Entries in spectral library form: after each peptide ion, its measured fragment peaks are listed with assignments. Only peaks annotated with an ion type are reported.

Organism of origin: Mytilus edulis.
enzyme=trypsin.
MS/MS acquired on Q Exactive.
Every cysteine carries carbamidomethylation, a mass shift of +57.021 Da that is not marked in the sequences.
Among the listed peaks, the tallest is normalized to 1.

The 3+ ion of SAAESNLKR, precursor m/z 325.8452
* m=84.04 i=0.10 [Imm-E-H2O]
* m=84.08 i=0.13 [Imm-K-NH3]
* m=86.10 i=0.20 [Imm-L/I]
* m=87.06 i=0.19 [Imm-N]
* m=102.06 i=0.22 [Imm-E]
* m=112.09 i=0.03 [Imm-R-NH3]
* m=115.09 i=0.15 [internal AA-CO]
* m=131.08 i=1.00 [a(2)]
* m=141.07 i=0.02 [b(2)-H2O]
* m=143.08 i=0.09 [internal AA]
* m=159.08 i=0.27 [b(2)]
* m=173.09 i=0.43 [internal AE-CO]
* m=175.12 i=0.27 [y(1)]
* m=199.07 i=0.02 [internal ES-H2O]
* m=201.09 i=0.20 [internal AE]
* m=202.08 i=0.05 [internal SN]
* m=217.08 i=0.02 [internal ES]
* m=242.19 i=0.02 [internal LK]
* m=257.16 i=0.02 [y(4)-NH3^2]
* m=265.67 i=0.03 [y(4)^2]
* m=286.19 i=0.03 [y(2)-NH3]
* m=288.12 i=0.02 [internal AES]
* m=300.19 i=0.02 [y(5)-H2O^2]
* m=300.68 i=0.03 [y(5)-NH3^2]
* m=303.21 i=0.12 [y(2)]
* m=309.19 i=0.21 [y(5)^2]
* m=364.71 i=0.22 [y(6)-H2O^2]
* m=373.71 i=0.11 [y(6)^2]
* m=400.23 i=0.03 [y(7)-H2O^2]
* m=409.23 i=0.20 [y(7)^2]
* m=416.30 i=0.12 [y(3)]
* m=444.75 i=0.03 [y(8)^2]
* m=513.32 i=0.04 [y(4)-NH3]
* m=530.34 i=0.14 [y(4)]
* m=599.37 i=0.02 [y(5)-H2O]
* m=600.35 i=0.10 [y(5)-NH3]
* m=617.37 i=0.69 [y(5)]
* m=728.41 i=0.05 [y(6)-H2O]
* m=729.39 i=0.04 [y(6)-NH3]
* m=746.42 i=0.16 [y(6)]
Posterior probability: 99%

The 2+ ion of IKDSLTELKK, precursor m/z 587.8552
* m=84.04 i=0.08 [Imm-E-H2O]
* m=84.08 i=0.31 [Imm-K-NH3]
* m=86.10 i=0.19 [Imm-L/I]
* m=102.05 i=0.05 [Imm-E]
* m=129.10 i=1.00 [y(1)-H2O]
* m=130.09 i=0.06 [y(1)-NH3]
* m=147.11 i=0.11 [y(1)]
* m=242.18 i=0.07 [b(2)]
* m=275.21 i=0.06 [y(2)]
* m=388.29 i=0.03 [y(3)]
* m=517.34 i=0.02 [y(4)]
* m=522.31 i=0.02 [y(9)-H2O^2]
* m=531.31 i=0.09 [y(9)^2]
* m=618.37 i=0.05 [y(5)]
* m=787.41 i=0.01 [b(7)]
* m=818.49 i=0.07 [y(7)]
* m=915.51 i=0.02 [y(8)-H2O]
* m=933.53 i=0.28 [y(8)]
* m=1061.63 i=0.02 [y(9)]
Posterior probability: 99%

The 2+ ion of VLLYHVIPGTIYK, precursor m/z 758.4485
* m=110.07 i=0.51 [Imm-H]
* m=129.10 i=0.76 [y(1)-H2O]
* m=130.09 i=0.35 [y(1)-NH3]
* m=136.08 i=1.00 [Imm-Y]
* m=147.11 i=0.45 [y(1)]
* m=185.16 i=0.38 [a(2)]
* m=187.14 i=0.07 [internal TI-CO]
* m=209.14 i=0.08 [internal HV-CO]
* m=213.16 i=0.62 [b(2)]
* m=215.14 i=0.10 [internal TI]
* m=237.13 i=0.17 [internal HV]
* m=238.12 i=0.07 [internal PGT-H2O]
* m=256.13 i=0.07 [internal PGT]
* m=292.16 i=0.07 [y(2)-H2O]
* m=310.17 i=0.31 [y(2)]
* m=326.24 i=0.19 [b(3)]
* m=350.22 i=0.22 [internal HVI]
* m=369.21 i=0.09 [internal IPGT]
* m=400.20 i=0.21 [internal YHV]
* m=414.21 i=0.09 [internal LYH]
* m=513.28 i=0.09 [internal LYHV]
* m=514.30 i=0.32 [y(9)^2]
* m=598.37 i=0.21 [a(5)]
* m=626.36 i=0.39 [b(5)]
* m=678.38 i=0.97 [y(6)]
* m=685.39 i=0.31 [b(12)^2]
* m=725.43 i=0.52 [b(6)]
* m=791.47 i=0.34 [y(7)]
* m=838.52 i=0.42 [b(7)]
* m=890.53 i=0.19 [y(8)]
* m=1027.58 i=0.20 [y(9)]
Posterior probability: 99%

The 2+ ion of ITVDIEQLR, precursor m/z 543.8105
* m=84.04 i=0.08 [Imm-E-H2O]
* m=86.10 i=1.00 [Imm-L/I]
* m=101.07 i=0.12 [Imm-Q]
* m=102.05 i=0.09 [Imm-E]
* m=173.13 i=0.09 [internal TV-CO]
* m=175.12 i=0.12 [y(1)]
* m=183.11 i=0.02 [internal TV-H2O]
* m=187.14 i=0.18 [a(2)]
* m=197.13 i=0.10 [b(2)-H2O]
* m=201.12 i=0.08 [internal TV]
* m=215.14 i=0.23 [b(2)]
* m=229.12 i=0.04 [internal DI]
* m=243.13 i=0.05 [internal IE]
* m=288.20 i=0.01 [y(2)]
* m=416.26 i=0.04 [y(3)]
* m=658.39 i=0.13 [y(5)]
* m=773.41 i=0.22 [y(6)]
* m=872.48 i=0.25 [y(7)]
* m=973.53 i=0.10 [y(8)]
Posterior probability: 99%

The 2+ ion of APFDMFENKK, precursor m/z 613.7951
* m=87.06 i=0.12 [Imm-N]
* m=102.05 i=0.23 [Imm-E]
* m=104.05 i=0.10 [Imm-M]
* m=120.08 i=0.83 [Imm-F]
* m=129.10 i=1.00 [y(1)-H2O]
* m=130.09 i=0.22 [y(1)-NH3]
* m=141.10 i=0.59 [a(2)]
* m=147.11 i=0.40 [y(1)]
* m=169.10 i=0.41 [b(2)]
* m=217.13 i=0.42 [internal PF-CO]
* m=235.11 i=0.08 [internal FD-CO]
* m=243.15 i=0.14 [internal NK]
* m=244.09 i=0.08 [internal EN]
* m=245.13 i=0.13 [internal PF]
* m=263.10 i=0.10 [internal FD]
* m=275.21 i=0.10 [y(2)]
* m=277.12 i=0.11 [internal FE]
* m=360.15 i=0.43 [internal PFD]
* m=389.25 i=0.23 [y(3)]
* m=431.19 i=0.12 [b(4)]
* m=518.29 i=0.14 [y(4)]
* m=523.19 i=0.08 [internal DMFE]
* m=578.28 i=0.33 [y(9)^2]
* m=796.40 i=0.34 [y(6)]
* m=894.40 i=0.05 [y(7)-NH3]
* m=911.42 i=0.59 [y(7)]
* m=1041.47 i=0.13 [y(8)-NH3]
* m=1058.49 i=0.61 [y(8)]
Posterior probability: 99%